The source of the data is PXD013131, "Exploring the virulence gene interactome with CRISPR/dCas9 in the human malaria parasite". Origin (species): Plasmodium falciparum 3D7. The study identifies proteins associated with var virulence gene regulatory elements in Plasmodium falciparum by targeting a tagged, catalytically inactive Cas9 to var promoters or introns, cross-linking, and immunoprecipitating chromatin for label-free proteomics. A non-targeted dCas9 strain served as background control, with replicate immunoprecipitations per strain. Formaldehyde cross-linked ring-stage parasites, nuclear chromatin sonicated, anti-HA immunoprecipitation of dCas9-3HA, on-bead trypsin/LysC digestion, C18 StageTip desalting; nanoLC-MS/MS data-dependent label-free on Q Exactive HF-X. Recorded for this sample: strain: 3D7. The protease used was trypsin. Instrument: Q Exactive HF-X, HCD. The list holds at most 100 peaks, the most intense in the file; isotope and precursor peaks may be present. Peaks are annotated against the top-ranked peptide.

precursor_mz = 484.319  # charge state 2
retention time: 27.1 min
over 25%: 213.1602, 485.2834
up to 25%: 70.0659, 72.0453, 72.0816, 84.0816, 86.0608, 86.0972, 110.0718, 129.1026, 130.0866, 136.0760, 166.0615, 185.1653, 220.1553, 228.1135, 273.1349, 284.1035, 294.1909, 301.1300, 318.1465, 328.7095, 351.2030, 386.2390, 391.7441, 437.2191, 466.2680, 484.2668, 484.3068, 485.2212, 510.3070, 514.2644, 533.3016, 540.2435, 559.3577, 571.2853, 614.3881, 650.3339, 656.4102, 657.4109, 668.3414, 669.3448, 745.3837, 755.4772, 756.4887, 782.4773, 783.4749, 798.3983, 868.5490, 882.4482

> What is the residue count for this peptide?
Number of residues: 9.

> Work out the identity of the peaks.
b2: 213.1602
a2: 185.1653
y6: 656.4102
immonium V: 72.0816
immonium L/I: 86.0972
y1-18: 129.1026
y6^2+: 328.7095
y7: 755.4772
immonium K-17: 84.0816
y6 iso1: 657.4109
y1-17: 130.0866
immonium P: 70.0659
internal-PVNAK: 510.3070
y5: 559.3577

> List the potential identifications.
VLVPVNAKK
Match probability: 98%
Next best: none

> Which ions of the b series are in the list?
b2.

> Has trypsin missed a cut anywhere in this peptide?
Number missed: 1, directly after K8.

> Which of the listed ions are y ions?
y5, y6 and y7.